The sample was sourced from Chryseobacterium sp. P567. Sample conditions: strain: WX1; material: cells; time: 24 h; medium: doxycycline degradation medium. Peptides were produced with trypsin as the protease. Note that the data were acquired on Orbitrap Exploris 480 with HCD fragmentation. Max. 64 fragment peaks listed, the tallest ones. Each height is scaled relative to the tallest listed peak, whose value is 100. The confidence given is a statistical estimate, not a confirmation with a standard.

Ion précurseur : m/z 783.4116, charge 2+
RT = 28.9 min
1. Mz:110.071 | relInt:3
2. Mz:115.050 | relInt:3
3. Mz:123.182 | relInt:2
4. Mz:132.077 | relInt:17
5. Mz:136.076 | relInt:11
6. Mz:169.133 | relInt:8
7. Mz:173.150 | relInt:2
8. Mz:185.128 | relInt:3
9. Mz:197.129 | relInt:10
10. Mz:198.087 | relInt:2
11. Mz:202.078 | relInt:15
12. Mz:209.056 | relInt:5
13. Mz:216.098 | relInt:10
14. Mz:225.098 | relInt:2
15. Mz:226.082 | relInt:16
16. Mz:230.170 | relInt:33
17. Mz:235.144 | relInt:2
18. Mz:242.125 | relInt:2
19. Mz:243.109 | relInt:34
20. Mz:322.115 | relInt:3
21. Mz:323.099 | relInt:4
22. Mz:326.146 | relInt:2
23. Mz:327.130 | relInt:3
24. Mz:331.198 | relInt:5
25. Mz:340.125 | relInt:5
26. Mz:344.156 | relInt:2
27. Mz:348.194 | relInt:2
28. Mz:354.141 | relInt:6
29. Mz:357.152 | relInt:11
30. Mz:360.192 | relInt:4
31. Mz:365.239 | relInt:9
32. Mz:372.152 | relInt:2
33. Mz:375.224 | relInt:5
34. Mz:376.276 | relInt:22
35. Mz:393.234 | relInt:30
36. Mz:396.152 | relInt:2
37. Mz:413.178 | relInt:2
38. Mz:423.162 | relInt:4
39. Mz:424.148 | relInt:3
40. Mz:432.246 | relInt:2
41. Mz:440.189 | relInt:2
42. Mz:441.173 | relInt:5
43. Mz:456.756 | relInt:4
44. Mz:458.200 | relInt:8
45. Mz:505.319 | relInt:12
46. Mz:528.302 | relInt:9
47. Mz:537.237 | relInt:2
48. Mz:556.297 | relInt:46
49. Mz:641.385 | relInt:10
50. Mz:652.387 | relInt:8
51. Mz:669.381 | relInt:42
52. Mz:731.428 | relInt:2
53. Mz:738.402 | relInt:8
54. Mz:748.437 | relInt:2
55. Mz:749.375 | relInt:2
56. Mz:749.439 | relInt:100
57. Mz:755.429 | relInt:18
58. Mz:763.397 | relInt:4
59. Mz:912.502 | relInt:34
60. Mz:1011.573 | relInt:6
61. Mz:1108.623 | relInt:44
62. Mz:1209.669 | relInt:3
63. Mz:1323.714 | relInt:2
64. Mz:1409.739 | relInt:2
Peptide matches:
1. NQNTPVYPFEK(tmt): high
Cleavages seen: 9 of 10; Precursor neutral mass: 1564.809 Da; Residues the ladder does not order: N1-Q2
Assignments: {"y4": 749.439, "y7": 1108.623, "b2": 243.109, "y5": 912.502, "intact tag": 230.170, "y1": 376.276, "b2-NH3": 226.082, "y2": 505.319, "b3": 357.152, "immonium Y": 136.076, "int. PV": 197.129, "int. NT": 216.098, "b4": 458.200, "int. PV-CO": 169.133, "y3": 652.387, "y6": 1011.573, "b3-NH3": 340.125, "b4-NH3": 441.173, "int. PVY": 360.192, "y5++": 456.756, "y8": 1209.669, "int. NT-H2O": 198.087, "b2-H2O": 225.098, "int. QNT-H2O": 326.146, "y9": 1323.714, "int. QNT": 344.156, "y4-H2O": 731.428, "b4-H2O": 440.189, "b5-H2O": 537.237}